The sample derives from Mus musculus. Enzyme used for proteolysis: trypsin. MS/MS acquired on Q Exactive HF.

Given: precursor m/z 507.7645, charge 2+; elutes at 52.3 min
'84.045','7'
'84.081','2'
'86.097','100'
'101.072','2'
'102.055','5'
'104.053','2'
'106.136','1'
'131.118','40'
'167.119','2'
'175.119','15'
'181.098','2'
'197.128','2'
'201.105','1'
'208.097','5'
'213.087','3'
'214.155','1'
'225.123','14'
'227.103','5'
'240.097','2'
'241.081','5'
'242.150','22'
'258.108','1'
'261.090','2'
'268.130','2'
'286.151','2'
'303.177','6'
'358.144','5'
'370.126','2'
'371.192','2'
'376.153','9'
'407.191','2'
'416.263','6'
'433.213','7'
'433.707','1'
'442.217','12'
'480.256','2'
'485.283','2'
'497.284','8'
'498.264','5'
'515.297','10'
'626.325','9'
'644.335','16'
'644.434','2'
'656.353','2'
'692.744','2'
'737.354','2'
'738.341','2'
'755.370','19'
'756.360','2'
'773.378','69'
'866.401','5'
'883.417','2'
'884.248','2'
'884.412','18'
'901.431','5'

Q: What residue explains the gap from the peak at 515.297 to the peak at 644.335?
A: The residue matching the gap of 129.038 is glutamate (E), residue mass 129.043.

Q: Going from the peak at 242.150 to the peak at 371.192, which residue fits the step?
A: Taking the difference yields 129.042, in agreement with glutamate (E), residue mass 129.043.

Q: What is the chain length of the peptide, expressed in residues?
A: Peptide length = 8 residues.

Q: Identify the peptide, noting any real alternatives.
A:
1. LQEEKPDR	0.99

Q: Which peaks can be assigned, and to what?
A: 84.045 is imm(E-H2O); 84.081 is imm(K-NH3); 86.097 is imm(L/I); 101.072 is imm(Q); 102.055 is imm(E); 175.119 is y1; 213.087 is int. PD; 214.155 is a2; 225.123 is b2-NH3; 240.097 is int. QE-H2O; 242.150 is b2; 258.108 is int. QE; 371.192 is b3; 442.217 is y7-H2O 2+; 497.284 is y4-H2O; 498.264 is y4-NH3; 515.297 is y4; 626.325 is y5-H2O; 644.335 is y5; 755.370 is y6-H2O; 756.360 is y6-NH3; 773.378 is y6; 883.417 is y7-H2O; 884.412 is y7-NH3; 901.431 is y7

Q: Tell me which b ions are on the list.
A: b2 and b3.

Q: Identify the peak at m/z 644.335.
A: Identity of m/z 644.335: y5 - the last 5 residues (EKPDR), charge 1+.

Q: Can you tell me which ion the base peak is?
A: Peak m/z 86.097 -> imm(L/I): the immonium ion of leucine or isoleucine.

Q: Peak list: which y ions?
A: y1, y4, y5, y6 and y7.